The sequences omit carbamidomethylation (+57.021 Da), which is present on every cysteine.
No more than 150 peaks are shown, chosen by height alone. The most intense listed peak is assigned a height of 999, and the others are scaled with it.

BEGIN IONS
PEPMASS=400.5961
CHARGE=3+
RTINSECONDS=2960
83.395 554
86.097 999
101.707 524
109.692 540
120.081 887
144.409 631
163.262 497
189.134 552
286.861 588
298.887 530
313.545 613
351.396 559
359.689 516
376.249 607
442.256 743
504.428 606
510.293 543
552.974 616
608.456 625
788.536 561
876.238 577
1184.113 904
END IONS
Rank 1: LVHVPRPLLR [low, 60%]; or other [low, 40%]
Assigned peaks:
86.097  Imm-L/I
376.249  y6++

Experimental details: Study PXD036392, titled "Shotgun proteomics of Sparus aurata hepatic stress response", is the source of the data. The sample derives from Sparus aurata. The sample: material: liver; trial: overcrowding; time: 54 days. Digest: trypsin. Spectrometer: Q Exactive.